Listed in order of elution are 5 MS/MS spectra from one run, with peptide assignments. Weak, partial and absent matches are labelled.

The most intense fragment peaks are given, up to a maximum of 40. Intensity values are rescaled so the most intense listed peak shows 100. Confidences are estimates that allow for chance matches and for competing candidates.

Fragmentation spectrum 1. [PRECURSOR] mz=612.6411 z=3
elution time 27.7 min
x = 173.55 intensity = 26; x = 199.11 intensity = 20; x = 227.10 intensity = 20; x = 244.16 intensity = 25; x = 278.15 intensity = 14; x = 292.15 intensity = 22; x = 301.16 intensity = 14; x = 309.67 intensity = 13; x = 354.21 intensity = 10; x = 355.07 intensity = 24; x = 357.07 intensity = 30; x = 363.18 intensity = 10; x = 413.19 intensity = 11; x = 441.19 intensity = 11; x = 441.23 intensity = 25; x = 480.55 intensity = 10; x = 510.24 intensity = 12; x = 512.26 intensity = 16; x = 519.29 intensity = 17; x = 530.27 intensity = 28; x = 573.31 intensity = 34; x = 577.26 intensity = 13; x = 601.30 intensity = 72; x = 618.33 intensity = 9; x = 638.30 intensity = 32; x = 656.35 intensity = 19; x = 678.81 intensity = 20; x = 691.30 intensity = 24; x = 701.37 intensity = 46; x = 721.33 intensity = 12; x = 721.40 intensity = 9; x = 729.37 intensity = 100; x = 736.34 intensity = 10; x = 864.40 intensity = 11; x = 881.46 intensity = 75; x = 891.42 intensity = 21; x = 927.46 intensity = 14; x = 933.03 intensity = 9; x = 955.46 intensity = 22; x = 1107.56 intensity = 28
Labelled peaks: internal PE-CO at 199.11 | internal PE at 227.10 | y2 at 244.16 | b7-H2O++ at 292.15 | b7++ at 301.16 | y3-H2O at 354.21 | internal PQH at 363.18 | internal QHF at 413.19 | y7++ at 441.23 | internal PQHF at 510.24 | b6-H2O at 512.26 | y4 at 519.29 | b6 at 530.27 | a7 at 573.31 | b7 at 601.30 | internal PQHFQ at 638.30 | y5 at 656.35 | a8 at 701.37 | b8 at 729.37 | internal PEPQHF at 736.34 | y7 at 881.46 | a10 at 927.46 | b10 at 955.46 | y9 at 1107.56
Best candidate: SR[+14.0157]GAGSAQPEPQHFQPK
Probability correct: 0.35
Close rivals: none

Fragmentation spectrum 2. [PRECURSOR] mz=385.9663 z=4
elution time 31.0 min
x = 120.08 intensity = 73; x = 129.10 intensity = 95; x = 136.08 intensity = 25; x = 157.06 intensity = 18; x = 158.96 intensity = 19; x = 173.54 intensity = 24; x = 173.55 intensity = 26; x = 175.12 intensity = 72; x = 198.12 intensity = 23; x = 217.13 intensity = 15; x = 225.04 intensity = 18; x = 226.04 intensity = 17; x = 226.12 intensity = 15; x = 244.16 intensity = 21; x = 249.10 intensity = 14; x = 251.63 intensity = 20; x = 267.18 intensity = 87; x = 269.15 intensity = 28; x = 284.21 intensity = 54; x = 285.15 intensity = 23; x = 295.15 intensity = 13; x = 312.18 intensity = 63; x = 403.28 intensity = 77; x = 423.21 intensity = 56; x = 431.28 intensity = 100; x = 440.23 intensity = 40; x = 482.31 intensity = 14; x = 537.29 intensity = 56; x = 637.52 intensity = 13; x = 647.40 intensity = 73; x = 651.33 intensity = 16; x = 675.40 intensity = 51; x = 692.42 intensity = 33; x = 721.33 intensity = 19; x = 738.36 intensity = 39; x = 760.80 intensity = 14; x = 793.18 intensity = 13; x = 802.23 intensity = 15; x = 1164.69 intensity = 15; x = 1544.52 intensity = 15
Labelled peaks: immonium F at 120.08 | y1 at 175.12 | internal PQ-CO at 198.12 | internal PQ at 226.12 | b2-NH3 at 267.18 | y4++ at 269.15 | b2 at 284.21 | y2-NH3 at 295.15 | y2 at 312.18 | a3 at 403.28 | y3-NH3 at 423.21 | b3 at 431.28 | y3 at 440.23 | y4 at 537.29 | a5 at 647.40 | y5 at 651.33 | b5 at 675.40 | y6-NH3 at 721.33 | y6 at 738.36
Best candidate: LR[+14.0157]FPFKSNPQHR
Probability correct: 0.90
Close rivals: none
Explained intensity: 67%
Organism: Homo sapiens

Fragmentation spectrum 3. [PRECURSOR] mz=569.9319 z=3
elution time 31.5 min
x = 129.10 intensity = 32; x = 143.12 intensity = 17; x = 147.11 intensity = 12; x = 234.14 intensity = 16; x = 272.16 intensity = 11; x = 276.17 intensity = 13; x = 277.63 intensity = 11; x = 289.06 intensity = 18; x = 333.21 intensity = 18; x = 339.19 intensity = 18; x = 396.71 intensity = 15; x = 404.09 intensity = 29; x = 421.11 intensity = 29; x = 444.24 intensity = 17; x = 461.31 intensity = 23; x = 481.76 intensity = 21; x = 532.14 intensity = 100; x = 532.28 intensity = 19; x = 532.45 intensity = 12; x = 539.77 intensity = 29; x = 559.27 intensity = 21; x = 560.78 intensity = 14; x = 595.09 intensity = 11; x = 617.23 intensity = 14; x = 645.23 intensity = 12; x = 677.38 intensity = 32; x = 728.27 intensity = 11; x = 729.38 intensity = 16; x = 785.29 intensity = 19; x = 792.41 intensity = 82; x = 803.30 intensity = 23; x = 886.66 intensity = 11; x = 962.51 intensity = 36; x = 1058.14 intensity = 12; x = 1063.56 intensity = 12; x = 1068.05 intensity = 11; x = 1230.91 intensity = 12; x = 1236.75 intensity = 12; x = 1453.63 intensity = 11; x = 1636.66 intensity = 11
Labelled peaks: y1-H2O at 129.10 | y1 at 147.11 | y2 at 234.14 | b2 at 289.06 | y3 at 333.21 | y6++ at 339.19 | y7++ at 396.71 | b3 at 404.09 | y8-H2O++ at 444.24 | y4 at 461.31 | y9++ at 481.76 | b4 at 532.14 | y10++ at 532.28 | a5 at 617.23 | b5 at 645.23 | y6 at 677.38 | b6-H2O at 728.27 | b7-H2O at 785.29 | y7 at 792.41 | b7 at 803.30 | y9 at 962.51 | y10 at 1063.56
Best candidate: C[+47.9847]HDQLTGLDSEKVSK
Probability correct: 0.90
Close rivals: none
Explained intensity: 69%
Organism: Homo sapiens

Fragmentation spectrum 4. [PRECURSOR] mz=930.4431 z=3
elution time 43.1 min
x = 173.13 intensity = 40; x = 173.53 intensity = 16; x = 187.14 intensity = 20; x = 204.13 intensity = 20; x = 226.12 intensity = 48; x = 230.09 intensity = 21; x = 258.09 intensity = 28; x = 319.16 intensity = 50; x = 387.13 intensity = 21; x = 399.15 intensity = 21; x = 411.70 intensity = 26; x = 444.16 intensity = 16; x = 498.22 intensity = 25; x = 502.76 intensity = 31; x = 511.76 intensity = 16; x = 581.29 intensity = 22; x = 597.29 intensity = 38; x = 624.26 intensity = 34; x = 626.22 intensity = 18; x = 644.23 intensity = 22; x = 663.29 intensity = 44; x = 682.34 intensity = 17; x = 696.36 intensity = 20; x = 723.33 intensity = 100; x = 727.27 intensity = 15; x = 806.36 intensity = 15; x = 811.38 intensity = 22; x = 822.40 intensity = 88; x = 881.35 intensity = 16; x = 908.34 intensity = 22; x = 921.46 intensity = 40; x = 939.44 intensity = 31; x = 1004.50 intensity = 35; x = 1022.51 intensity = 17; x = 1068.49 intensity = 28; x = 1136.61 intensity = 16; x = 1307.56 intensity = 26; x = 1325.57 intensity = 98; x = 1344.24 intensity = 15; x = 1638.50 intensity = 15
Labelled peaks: a2 at 173.13 | y2 at 204.13 | y3 at 319.16 | internal EPC[+57.0215] at 387.13 | internal PDGE at 399.15 | internal PC[+57.0215]EG at 444.16 | internal PDGEV at 498.22 | y5 at 581.29 | internal PDGEVV at 597.29 | internal PQPDGE at 624.26 | internal PC[+57.0215]EGAE at 644.23 | y12++ at 663.29 | y6 at 682.34 | b8-H2O at 806.36 | y7 at 811.38 | y9 at 939.44 | b10-H2O at 1004.50 | b10 at 1022.51 | y10 at 1068.49 | y12-H2O at 1307.56 | y12 at 1325.57
Best candidate: SIPQPDGEVVVTLEPC[+57.0215]EGAETYVN[+0.9840]GK
Probability correct: 0.90
Close rivals: none
Explained intensity: 53%
Organism: Homo sapiens

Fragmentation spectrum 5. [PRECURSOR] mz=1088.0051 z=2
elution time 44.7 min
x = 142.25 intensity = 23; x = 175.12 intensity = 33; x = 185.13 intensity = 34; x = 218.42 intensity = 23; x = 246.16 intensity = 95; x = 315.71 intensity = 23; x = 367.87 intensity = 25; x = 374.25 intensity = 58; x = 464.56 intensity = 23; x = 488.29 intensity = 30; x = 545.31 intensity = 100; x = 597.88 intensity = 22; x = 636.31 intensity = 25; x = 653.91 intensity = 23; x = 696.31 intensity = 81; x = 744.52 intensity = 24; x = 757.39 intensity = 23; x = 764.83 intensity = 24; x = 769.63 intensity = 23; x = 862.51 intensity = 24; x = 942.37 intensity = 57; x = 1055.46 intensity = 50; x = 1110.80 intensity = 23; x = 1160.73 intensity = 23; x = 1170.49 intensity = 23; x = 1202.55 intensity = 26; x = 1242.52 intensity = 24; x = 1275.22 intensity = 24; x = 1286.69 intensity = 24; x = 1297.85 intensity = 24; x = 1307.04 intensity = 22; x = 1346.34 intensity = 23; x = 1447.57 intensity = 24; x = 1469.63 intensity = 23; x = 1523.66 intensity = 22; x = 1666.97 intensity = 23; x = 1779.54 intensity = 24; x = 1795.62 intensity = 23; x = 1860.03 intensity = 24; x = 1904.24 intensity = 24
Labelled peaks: y1 at 175.12 | b2 at 185.13 | y2 at 246.16 | y3 at 374.25 | y4 at 488.29 | y5 at 545.31 | y6 at 696.31 | y8 at 942.37 | y9 at 1055.46 | y10 at 1170.49 | y13 at 1469.63
Best candidate: LAVTSYADIADLMDC[+47.9847]GNKAR
Probability correct: 0.90
Close rivals: none
Explained intensity: 46%
Organism: Homo sapiens

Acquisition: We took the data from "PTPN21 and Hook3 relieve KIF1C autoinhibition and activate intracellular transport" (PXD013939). The analysed material came from Homo sapiens. Sample conditions: material: purified recombinant KIF1C-GFP; treatment: none (KIF1C alone); salt: 150 mM NaCl. Protein digestion was performed with trypsin. MS/MS acquired on Orbitrap Fusion.